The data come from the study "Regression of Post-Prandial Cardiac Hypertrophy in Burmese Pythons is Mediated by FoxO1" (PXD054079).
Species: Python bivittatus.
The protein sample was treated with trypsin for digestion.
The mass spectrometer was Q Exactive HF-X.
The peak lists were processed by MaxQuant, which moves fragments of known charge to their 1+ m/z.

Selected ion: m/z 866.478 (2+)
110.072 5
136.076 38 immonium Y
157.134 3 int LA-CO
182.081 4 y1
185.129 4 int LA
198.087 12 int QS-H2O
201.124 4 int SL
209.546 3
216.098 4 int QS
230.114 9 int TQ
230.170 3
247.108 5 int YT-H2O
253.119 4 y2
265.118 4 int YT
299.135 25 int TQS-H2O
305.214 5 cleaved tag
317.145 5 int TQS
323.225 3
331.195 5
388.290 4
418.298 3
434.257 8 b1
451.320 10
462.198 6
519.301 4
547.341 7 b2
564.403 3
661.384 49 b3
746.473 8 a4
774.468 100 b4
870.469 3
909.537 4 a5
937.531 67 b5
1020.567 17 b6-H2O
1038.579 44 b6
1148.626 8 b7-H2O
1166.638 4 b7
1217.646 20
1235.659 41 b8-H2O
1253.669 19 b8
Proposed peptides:
#1 [TMTpro]-EINIYTQSLLAY, 99%
PTMs: a TMTpro tag on the N-terminus
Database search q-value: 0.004
Source protein: Alpha-2-macroglobulin (LOC103057914, A0A9F5J5F3)
Protein positions: 1128-1139
Termini: one end was not made by the enzyme